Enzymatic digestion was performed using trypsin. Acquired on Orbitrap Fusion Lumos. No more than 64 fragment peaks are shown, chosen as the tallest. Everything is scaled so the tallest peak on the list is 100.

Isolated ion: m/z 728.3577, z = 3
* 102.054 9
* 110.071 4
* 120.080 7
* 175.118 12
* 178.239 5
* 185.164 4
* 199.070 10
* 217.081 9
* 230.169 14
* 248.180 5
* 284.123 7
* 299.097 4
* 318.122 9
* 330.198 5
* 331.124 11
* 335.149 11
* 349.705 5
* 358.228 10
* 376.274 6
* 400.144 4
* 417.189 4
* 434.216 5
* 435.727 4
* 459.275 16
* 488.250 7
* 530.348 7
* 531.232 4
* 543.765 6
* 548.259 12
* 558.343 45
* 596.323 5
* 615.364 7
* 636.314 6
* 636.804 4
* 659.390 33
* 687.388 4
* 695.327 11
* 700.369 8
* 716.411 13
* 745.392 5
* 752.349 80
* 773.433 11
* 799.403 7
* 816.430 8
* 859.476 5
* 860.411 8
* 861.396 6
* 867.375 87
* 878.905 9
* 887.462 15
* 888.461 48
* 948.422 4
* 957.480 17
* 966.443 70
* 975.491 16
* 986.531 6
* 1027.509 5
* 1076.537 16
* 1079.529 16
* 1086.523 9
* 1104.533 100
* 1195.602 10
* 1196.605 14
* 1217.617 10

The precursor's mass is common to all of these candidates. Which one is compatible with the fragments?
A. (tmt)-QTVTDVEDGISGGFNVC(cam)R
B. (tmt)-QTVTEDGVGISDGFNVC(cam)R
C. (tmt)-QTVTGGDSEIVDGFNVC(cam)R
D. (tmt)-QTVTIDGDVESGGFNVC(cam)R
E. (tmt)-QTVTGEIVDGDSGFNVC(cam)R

Choose C, (tmt)-QTVTGGDSEIVDGFNVC(cam)R. b and y ions matched to peaks: 10 for A, 11 for B, 19 for C, 10 for D and 11 for E.

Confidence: 0.99
Peak identities:
1104.533  b9
867.375  y7
752.349  y6
966.443  y8
888.461  b7
558.343  b3
659.390  b4
957.480  b8-H2O
975.491  b8
459.275  b2
1076.537  a9
1079.529  y9
230.169  intact tag
716.411  b5
175.118  y1
548.259  y4
331.124  internal TGGD
773.433  b6
695.327  y5
335.149  y2
1217.617  b10
358.228  b1
199.070  internal SE-H2O
102.054  immonium E
1086.523  b9-H2O
318.122  y2-NH3
217.081  internal SE
120.080  immonium F
530.348  a3
434.216  y3
417.189  y3-NH3
531.232  y4-NH3